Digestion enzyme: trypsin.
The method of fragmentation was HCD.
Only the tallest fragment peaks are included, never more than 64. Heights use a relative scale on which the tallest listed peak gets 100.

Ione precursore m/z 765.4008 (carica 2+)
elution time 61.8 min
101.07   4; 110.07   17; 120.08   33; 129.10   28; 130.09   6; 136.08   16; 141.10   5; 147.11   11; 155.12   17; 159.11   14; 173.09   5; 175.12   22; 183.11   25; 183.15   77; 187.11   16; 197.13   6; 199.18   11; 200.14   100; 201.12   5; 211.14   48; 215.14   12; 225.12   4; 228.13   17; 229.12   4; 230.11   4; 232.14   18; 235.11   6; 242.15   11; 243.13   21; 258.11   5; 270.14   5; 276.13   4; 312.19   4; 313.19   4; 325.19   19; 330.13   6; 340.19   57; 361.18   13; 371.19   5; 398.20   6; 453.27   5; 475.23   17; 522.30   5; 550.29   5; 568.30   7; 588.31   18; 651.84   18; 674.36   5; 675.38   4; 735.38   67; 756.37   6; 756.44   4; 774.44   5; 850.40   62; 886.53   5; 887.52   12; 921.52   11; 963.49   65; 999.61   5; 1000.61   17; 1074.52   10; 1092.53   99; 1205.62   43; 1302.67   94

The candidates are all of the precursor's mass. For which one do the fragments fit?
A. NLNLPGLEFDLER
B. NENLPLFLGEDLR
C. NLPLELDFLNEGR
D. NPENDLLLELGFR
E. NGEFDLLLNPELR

C; NLPLELDFLNEGR. Matched b and y ions by option: 4 for A, 1 for B, 14 for C, 1 for D and 1 for E.

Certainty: 99%
Ion assignments: 120.08: immonium F, 175.12: y1, 183.15: int. LP-CO, 200.14: a2, 201.12: int. LD-CO, 211.14: int. LP, 215.14: int. LE-CO, 225.12: int. LE-H2O, 228.13: b2, 229.12: int. LD, 232.14: y2, 243.13: int. LE, 325.19: b3, 340.19: int. PLE, 361.18: y3, 453.27: int. LPLE, 475.23: y4, 550.29: b5-NH3, 568.30: int. PLELD, 588.31: y5, 651.84: y11++, 735.38: y6, 850.40: y7, 963.49: y8, 1074.52: y9-H2O, 1092.53: y9, 1205.62: y10, 1302.67: y11